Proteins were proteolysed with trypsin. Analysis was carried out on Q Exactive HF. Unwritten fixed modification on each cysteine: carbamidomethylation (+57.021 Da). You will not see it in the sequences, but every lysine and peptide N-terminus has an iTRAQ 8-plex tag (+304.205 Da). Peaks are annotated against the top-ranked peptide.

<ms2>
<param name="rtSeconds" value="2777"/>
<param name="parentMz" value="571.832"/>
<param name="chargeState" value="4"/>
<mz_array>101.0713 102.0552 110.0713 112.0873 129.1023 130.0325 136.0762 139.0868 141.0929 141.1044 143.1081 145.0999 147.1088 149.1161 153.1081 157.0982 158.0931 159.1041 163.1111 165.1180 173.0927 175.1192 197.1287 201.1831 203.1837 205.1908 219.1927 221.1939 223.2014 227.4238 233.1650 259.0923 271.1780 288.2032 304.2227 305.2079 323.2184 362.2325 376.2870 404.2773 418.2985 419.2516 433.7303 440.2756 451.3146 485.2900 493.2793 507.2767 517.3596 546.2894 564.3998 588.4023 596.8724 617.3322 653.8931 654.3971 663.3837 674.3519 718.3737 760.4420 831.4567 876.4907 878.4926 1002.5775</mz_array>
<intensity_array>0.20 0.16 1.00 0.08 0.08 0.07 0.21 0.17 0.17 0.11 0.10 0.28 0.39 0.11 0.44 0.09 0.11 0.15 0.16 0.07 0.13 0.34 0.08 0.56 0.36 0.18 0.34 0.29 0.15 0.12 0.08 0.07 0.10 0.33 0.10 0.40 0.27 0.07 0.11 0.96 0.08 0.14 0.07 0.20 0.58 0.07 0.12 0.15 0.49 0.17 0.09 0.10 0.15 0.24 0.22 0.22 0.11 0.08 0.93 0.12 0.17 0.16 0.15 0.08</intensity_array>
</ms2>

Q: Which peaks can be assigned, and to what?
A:
immonium E	102.0552
immonium R-NH3	112.0873
y1-NH3	158.0931
y1	175.1192
y2-NH3	271.1780
y2	288.2032
a1	376.2870
b1	404.2773
b2	517.3596
y4	546.2894
b3	588.4023
b6 2+	596.8724
y5	617.3322
b7 2+	653.8931
b7 2+ M+1	654.3971
y6	718.3737
b5	760.4420
y7	831.4567

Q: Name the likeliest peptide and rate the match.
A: VLAGDKNFITAEELR, 99%

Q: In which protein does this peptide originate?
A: Actinin alpha 4 (ACTN4, A0A452E7A9), residues 876 to 890 (not unique: other genes encoding it, 2).

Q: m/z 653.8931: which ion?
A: m/z 653.8931 is labelled b7 2+, which refers to the first 7 residues (VLAGDKN), charge 2+.

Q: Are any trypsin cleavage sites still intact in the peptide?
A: Yes: after K6 (1 in all).

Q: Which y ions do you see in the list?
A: y1, y2, y4, y5, y6 and y7.